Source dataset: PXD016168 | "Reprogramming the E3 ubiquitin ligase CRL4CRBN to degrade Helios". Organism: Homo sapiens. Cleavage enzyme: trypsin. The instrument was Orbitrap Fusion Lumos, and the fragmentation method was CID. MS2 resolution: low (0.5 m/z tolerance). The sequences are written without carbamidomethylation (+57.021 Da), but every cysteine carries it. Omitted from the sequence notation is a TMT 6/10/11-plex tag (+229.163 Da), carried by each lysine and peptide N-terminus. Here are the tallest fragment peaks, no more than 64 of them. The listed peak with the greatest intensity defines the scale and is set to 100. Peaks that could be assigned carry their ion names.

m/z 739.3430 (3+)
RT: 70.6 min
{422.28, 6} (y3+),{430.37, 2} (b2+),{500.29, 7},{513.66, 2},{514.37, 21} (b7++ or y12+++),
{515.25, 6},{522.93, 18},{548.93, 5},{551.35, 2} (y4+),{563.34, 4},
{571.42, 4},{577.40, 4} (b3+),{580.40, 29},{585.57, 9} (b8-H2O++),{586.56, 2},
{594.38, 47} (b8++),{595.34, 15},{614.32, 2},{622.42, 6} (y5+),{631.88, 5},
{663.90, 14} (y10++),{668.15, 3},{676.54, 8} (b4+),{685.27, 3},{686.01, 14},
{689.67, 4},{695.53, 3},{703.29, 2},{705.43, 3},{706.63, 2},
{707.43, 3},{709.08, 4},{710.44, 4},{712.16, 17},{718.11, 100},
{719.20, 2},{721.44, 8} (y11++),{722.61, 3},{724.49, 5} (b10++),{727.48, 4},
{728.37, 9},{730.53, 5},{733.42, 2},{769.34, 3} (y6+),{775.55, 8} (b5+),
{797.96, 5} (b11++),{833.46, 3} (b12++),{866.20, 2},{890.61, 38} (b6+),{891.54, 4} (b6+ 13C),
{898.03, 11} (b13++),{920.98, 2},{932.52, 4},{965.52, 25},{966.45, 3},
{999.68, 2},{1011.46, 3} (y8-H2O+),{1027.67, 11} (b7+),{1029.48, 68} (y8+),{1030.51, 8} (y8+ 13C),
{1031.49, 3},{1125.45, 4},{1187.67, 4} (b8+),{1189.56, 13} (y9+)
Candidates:
1. TVFVVDHCPYM(ox)AESCR (0.99)
Modified residues: oxidation on M11
Precursor error: +0.4 ppm
Matched intensity: 48%
Cleavages seen: 11 of 15
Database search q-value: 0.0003
Protein match: Integrator complex subunit 13 (INTS13, Q9NVM9)
Location: 10-25
Precursor neutral mass: 2215.007 Da
Stretches of unproven order: T1-V2, P9-Y10, S14-R16